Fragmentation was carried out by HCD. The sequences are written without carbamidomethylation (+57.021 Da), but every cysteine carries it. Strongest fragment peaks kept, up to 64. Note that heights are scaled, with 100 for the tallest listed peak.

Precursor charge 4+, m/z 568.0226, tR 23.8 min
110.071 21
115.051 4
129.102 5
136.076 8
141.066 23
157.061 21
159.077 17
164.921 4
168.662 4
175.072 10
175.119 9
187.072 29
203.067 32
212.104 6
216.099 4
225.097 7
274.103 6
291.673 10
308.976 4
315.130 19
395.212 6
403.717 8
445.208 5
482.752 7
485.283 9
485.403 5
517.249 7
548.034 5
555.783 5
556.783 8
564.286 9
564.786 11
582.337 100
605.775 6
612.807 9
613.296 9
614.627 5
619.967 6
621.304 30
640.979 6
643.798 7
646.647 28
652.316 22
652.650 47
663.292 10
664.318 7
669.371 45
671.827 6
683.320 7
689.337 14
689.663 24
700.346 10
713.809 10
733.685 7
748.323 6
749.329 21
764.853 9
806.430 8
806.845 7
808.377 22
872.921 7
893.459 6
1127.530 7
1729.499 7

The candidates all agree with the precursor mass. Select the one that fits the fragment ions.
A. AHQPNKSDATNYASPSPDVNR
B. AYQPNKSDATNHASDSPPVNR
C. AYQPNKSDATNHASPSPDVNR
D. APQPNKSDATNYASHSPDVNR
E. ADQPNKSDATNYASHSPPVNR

ADQPNKSDATNYASHSPPVNR, listed as E.

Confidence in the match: firm
Assignments: 582.337 -> y5, 652.650 -> y18+++ M+1, 669.371 -> y6, 203.067 -> internal SD, 621.304 -> y11++, 187.072 -> b2, 808.377 -> y15++, 652.316 -> y18+++, 110.071 -> imm(H), 315.130 -> b3, 159.077 -> a2, 564.786 -> y10++ M+1, 175.072 -> internal SD-CO, 291.673 -> y5++, 485.283 -> y4, 613.296 -> internal PNKSDA, 564.286 -> y10++, 175.119 -> y1, 403.717 -> y7++, 136.076 -> imm(Y), 806.430 -> y7, 482.752 -> y9++, 225.097 -> internal SH, 212.104 -> internal PN, 893.459 -> y8, 274.103 -> internal SDA, 671.827 -> y12++, 619.967 -> y17+++, 216.099 -> internal TN